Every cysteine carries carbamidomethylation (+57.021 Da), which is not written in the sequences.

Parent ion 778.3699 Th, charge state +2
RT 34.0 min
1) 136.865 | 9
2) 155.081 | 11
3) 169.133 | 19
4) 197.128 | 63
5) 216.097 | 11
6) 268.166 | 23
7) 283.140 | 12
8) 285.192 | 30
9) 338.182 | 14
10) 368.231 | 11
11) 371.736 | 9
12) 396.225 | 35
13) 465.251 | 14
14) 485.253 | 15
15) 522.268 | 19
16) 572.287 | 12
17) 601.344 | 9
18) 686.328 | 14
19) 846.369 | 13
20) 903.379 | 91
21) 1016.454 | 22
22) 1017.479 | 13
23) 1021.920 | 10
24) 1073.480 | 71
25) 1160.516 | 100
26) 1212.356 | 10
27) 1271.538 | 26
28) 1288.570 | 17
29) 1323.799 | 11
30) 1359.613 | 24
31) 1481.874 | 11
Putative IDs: {"(+26.02)-IGAQSGLGCNSFRY": "very likely, 85%"}
PTMs: an acetaldehyde adduct on the N-terminus
Calculated mass: 1554.7249 Da
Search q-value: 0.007
From protein: Natriuretic peptides A (NPPA, P01160)
Species: Homo sapiens
Observed mass: 1554.725 Da
Peak annotations: 1160.52 y10; 903.38 y7; 1073.48 y9; 197.13 b2; 396.23 b4; 1271.54 y11-NH3; 1359.61 y12; 268.17 b3; 1016.45 y8; 522.27 b6-H2O; 169.13 a2; 1288.57 y11; 485.25 y3; 465.25 b5-H2O; 686.33 y5; 338.18 y2; 846.37 y6; 572.29 y4; 216.10 int. QS; 368.23 a4

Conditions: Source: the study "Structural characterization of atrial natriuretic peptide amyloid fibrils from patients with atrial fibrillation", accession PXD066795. Origin (species): Homo sapiens. The peptides come from proteins digested with trypsin. Which instrument and fragmentation? Q Exactive HF and HCD.